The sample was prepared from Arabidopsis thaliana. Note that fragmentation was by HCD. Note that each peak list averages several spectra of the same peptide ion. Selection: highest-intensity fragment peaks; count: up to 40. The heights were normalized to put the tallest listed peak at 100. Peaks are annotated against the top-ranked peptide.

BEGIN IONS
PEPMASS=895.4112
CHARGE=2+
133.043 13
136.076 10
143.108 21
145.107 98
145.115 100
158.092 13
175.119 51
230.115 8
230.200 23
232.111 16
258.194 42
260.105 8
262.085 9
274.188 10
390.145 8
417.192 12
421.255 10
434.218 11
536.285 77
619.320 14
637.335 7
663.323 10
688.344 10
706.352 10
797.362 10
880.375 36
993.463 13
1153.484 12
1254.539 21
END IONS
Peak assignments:
m/z 175.119: y1
m/z 274.188: y2
m/z 434.218: y3
m/z 663.323: y5
m/z 880.375: y7
m/z 993.463: y8
m/z 1153.484: y9
m/z 1254.539: y10
m/z 258.194: b1
m/z 421.255: b2
m/z 536.285: b3
m/z 637.335: b4
m/z 797.362: b5
m/z 158.092: y1-NH3
m/z 417.192: y3-NH3
m/z 619.320: b4-H2O
m/z 230.200: a1
m/z 230.115: internal TQ
m/z 232.111: internal C(+57.02)V-CO
m/z 260.105: internal C(+57.02)V
m/z 262.085: internal TC(+57.02)
m/z 390.145: internal C(+57.02)TQ
m/z 133.043: immonium C(cam)
m/z 136.076: immonium Y
m/z 145.107: tag ion
Best hit: (+144.10)-IYDTC(+57.02)IGC(+57.02)TQC(+57.02)VR (0.99)
PTMs: an iTRAQ 4-plex tag on the N-terminus, carbamidomethylation on C5, carbamidomethylation on C8 and carbamidomethylation on C11 | Molecular formula: C70[13C]3H120N21[15N]O24S3 | Calculated monoisotopic mass: 1788.8079 Da | Residues whose order the peaks leave open: G7-C8, T9-Q10